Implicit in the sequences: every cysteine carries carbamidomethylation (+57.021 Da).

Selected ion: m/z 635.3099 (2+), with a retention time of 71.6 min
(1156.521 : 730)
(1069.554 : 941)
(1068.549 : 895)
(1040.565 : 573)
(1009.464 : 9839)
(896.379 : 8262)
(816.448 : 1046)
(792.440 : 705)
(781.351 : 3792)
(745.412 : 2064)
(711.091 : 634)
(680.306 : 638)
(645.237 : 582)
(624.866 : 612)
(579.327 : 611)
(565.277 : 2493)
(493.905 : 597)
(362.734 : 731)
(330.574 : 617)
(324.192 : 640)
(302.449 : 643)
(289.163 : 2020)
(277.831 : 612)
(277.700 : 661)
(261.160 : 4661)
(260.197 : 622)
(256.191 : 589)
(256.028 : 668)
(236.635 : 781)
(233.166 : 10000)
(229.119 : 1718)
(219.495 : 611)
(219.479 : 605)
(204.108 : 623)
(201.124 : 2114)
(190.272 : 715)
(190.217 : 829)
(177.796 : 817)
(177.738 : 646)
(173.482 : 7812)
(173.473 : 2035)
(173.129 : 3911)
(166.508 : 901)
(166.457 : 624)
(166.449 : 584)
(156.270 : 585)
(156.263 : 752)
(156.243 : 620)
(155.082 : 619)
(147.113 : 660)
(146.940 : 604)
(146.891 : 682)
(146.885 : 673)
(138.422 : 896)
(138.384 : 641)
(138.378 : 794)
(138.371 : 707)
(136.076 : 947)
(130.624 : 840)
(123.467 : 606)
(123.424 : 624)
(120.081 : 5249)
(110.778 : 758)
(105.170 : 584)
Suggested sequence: LFLDTDFEGGR, 99%
Mods: none
Calculated mass: 1268.6037 Da
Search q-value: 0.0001
Protein: Ribose 5-phosphate isomerase, putative (DVU_1580, Q72BQ4)
Neutral mass: 1268.605 Da
What each peak is: 120.081 -> immonium F; 201.124 -> int(LD-CO); 229.119 -> int(LD); 233.166 -> a2; 261.160 -> b2; 289.163 -> y3; 565.277 -> y5; 680.306 -> y6; 781.351 -> y7; 896.379 -> y8; 1009.464 -> y9; 1156.521 -> y10

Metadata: This one is from Nitratidesulfovibrio vulgaris str. Hildenborough. The sample: strain: Hildenborough DSM 644; material: whole cell pellet; treatment: no sulfamethoxazole; dose: 0 µM; medium: hydrogen, acetate, sulfate; time: day 31, late stationary phase; extract: tryptic digest of crude extract. Proteins were cut into peptides with trypsin. The spectra come from Orbitrap Fusion, and fragmentation was by HCD.